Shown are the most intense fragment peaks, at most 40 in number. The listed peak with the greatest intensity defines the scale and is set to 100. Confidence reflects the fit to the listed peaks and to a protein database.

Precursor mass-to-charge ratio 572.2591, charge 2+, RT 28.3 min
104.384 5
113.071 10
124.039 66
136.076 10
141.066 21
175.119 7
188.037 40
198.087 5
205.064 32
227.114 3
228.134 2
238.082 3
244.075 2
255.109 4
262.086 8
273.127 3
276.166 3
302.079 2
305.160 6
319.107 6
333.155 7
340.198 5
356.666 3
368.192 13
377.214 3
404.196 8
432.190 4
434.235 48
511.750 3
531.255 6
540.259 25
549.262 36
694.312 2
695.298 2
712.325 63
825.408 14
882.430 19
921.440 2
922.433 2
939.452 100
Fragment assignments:
* 175.12 = y1
* 276.17 = y2
* 377.21 = y3
* 434.24 = y4
* 549.26 = y5
* 712.33 = y6
* 356.67 = y6(2+)
* 825.41 = y7
* 882.43 = y8
* 939.45 = y9
* 205.06 = b2
* 262.09 = b3
* 319.11 = b4
* 432.19 = b5
* 531.26 = y5-18
* 694.31 = y6-18
* 695.30 = y6-17
* 921.44 = y9-18
* 922.43 = y9-17
* 141.07 = b2-64
* 198.09 = b3-64
* 244.08 = b3-18
* 255.11 = b4-64
* 368.19 = b5-64
* 404.20 = a5
* 540.26 = precursor-64(2+)
* 228.13 = internal-GGL
* 136.08 = imm(Y)
Top candidate: GM[+15.9949]GGLYDGTTR (99%)
Molecular formula: C46H74N14O18S
Share of listed intensity explained: 75%
Bonds covered: 9 of 10
Precursor neutral mass: 1142.504 Da

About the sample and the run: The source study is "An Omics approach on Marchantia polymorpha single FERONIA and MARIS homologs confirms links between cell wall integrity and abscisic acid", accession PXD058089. Material from Marchantia polymorpha was analysed. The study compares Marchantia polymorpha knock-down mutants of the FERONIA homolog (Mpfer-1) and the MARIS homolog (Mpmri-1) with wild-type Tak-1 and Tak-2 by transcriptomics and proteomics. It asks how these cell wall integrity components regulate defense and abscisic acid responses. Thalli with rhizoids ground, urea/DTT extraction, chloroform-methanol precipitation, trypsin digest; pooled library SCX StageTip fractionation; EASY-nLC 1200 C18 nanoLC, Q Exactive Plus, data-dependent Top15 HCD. The sample: run type: fraction series; material: thallus with rhizoids; pooled conditions: Tak-1, Tak-2, Mpfer-1, Mpmri-1; extract: strong cation exchange fractionation; fraction: SCX fraction 5. Cleaved with trypsin. MS/MS on Q Exactive Plus, fragmentation by HCD.